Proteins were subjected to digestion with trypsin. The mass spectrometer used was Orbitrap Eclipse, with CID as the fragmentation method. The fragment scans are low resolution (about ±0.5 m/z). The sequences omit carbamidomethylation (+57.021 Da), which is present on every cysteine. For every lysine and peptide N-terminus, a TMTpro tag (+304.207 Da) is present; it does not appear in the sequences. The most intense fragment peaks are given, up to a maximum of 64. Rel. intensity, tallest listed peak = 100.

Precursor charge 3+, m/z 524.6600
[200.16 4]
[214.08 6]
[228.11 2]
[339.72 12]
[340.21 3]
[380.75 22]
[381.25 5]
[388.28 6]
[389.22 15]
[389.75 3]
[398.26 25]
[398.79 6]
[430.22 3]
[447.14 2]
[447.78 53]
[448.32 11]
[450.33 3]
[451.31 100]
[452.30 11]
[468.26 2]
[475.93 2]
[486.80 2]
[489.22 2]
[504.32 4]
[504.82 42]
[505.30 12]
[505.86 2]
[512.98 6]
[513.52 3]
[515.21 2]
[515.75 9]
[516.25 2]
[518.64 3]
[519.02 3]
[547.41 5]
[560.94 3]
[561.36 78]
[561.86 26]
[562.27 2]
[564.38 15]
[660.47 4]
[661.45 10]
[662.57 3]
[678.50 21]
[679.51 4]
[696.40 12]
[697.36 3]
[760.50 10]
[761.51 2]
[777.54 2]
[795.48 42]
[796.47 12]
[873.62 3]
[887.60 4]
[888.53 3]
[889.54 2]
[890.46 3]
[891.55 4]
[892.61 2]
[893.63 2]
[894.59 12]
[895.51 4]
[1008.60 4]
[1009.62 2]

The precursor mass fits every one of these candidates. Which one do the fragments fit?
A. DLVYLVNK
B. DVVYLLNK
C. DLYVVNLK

C
Matched b and y ion counts: 4 for A, 5 for B and 10 for C.

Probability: 0.99
What each peak is: 339.72 = y3^2, 380.75 = y4-NH3^2 or y4-H2O^2, 389.22 = y4^2 or b4-H2O^2, 398.26 = b4^2, 447.78 = b5^2, 451.31 = y1, 452.30 = y1+i, 504.82 = b6^2, 547.41 = y2-NH3, 561.36 = b7^2, 564.38 = y2, 660.47 = y3-H2O, 661.45 = y3-NH3, 662.57 = y3-NH3+i, 678.50 = y3, 679.51 = y3+i, 696.40 = b3, 697.36 = b3+i, 760.50 = y4-NH3, 761.51 = y4-NH3+i, 777.54 = y4, 795.48 = b4, 796.47 = b4+i, 894.59 = b5, 895.51 = b5+i, 1008.60 = b6, 1009.62 = b6+i